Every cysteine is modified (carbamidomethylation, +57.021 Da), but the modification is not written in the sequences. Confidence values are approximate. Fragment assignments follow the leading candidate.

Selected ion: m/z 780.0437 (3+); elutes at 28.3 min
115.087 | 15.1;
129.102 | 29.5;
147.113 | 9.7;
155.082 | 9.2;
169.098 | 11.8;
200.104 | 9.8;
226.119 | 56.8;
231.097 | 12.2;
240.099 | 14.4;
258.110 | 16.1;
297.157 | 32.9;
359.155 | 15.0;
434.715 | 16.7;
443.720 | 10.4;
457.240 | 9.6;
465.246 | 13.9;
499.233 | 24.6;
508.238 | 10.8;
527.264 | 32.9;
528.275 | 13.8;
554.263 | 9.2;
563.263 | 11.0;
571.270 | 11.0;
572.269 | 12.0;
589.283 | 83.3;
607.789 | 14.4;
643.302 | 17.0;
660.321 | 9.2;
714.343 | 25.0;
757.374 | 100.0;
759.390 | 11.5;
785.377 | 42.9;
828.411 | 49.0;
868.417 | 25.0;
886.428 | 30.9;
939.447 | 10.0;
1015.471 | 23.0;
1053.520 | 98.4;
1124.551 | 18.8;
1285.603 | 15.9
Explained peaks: 147.11 = y1, 589.28 = y5, 660.32 = y6, 757.37 = y7, 828.41 = y8, 1053.52 = y10, 527.26 = y10²⁺, 1124.55 = y11, 457.24 = b5, 528.28 = b6, 643.30 = b7, 714.34 = b8, 785.38 = b9, 886.43 = b10, 443.72 = b10²⁺, 1015.47 = b11, 508.24 = b11²⁺, 572.27 = b12²⁺, 607.79 = b13²⁺, 1285.60 = b14, 129.10 = y1-H2O, 571.27 = y5-H2O, 939.45 = y9-NH3, 554.26 = y11-NH3²⁺, 868.42 = b10-H2O, 434.72 = b10-H2O²⁺, 499.23 = b11-H2O²⁺, 563.26 = b12-H2O²⁺, 169.10 = AP internal, 200.10 = QA internal, 226.12 = PQ internal, 231.10 = TE internal, 240.10 = EQ-H2O internal, 258.11 = EQ internal, 297.16 = APQ internal, 359.16 = TEQ internal, 465.25 = PQAPA internal
Suggested sequence: KAEGAADAATEQAAPQAPAPSEEK (0.99)
Formula: C97H156N28O39
Calculated monoisotopic mass: 2337.1084 Da
Precursor mass error: +0.4 ppm
Intensity explained: 96%
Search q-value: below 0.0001
Measured neutral mass: 2337.109 Da
Stretches of unproven order: K1-A5, P15-Q16, P20-E23

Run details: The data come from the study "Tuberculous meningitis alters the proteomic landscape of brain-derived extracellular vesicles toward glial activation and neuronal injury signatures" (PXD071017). The specimen is from Oryctolagus cuniculus. Recorded for this sample: material: brain-derived extracellular vesicles. Proteins were proteolysed with trypsin. The spectra were recorded on Orbitrap Exploris 240.